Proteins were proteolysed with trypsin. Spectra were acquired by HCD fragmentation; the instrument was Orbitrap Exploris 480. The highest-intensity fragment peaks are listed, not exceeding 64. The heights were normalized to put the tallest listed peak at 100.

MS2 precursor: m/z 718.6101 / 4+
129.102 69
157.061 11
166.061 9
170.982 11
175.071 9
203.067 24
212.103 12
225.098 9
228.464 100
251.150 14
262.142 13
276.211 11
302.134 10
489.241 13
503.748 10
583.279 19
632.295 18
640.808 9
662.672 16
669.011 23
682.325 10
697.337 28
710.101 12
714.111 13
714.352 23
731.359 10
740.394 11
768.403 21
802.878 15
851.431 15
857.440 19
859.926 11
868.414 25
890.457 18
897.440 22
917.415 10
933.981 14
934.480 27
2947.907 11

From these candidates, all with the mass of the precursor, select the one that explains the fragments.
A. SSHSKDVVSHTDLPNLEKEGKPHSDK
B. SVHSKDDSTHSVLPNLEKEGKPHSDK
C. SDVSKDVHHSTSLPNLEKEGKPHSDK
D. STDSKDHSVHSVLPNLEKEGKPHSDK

SDVSKDVHHSTSLPNLEKEGKPHSDK, option C. How many b and y ions match? 8 for A, 7 for B, 16 for C and 7 for D.

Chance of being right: 0.99
Identified fragments:
- 129.102: y1-H2O
- 175.071: a2
- 203.067: b2
- 212.103: internal-PN
- 225.098: internal-HS
- 262.142: y2
- 302.134: b3
- 583.279: y5
- 632.295: b6
- 640.808: b12²⁺
- 697.337: b13²⁺
- 714.111: precursor-H2O⁴⁺
- 714.352: y19³⁺
- 731.359: b7
- 768.403: y7
- 802.878: b15²⁺
- 857.440: y23³⁺
- 868.414: b8
- 890.457: y16²⁺
- 897.440: y8
- 933.981: y17²⁺
- 934.480: y17²⁺ isotope